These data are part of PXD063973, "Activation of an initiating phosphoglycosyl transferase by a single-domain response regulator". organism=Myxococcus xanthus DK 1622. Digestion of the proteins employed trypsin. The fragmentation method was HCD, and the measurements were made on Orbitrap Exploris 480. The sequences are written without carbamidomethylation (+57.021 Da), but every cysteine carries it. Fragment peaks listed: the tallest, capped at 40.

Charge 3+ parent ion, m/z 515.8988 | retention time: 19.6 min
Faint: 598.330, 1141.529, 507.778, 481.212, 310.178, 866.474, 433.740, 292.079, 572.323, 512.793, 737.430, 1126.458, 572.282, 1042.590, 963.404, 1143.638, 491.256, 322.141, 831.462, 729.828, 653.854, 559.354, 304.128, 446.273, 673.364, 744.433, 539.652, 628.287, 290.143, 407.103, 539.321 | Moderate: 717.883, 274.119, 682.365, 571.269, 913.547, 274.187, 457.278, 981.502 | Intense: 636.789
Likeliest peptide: SWMCDEGRLTYK (almost certain)
Modified residues: only the fixed ones
Calculated mass: 1544.6752 Da
Mass error: -0.4 ppm
Backbone bonds with an ion: 7 of 11
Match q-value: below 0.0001
Protein's organism: Myxococcus xanthus
Neutral mass: 1544.675 Da
Stretches of unproven order: G7-T10, Y11-K12
Peak annotations: 636.79 (y10(2+)), 274.12 (b2), 571.27 (y9(2+)), 981.50 (y8), 1141.53 (y9), 310.18 (y2), 866.47 (y7), 433.74 (y7(2+)), 292.08 (internal-MC), 737.43 (y6), 491.26 (y8(2+)), 729.83 (y11(2+)), 407.10 (internal-MCD)
Probably mixed in: IAGYTEPEKLSIAR, 3+, precursor 516.62. Ions: 446.27 (y4), 559.35 (y5), 913.55 (y8), 1042.59 (y9), 1143.64 (y10)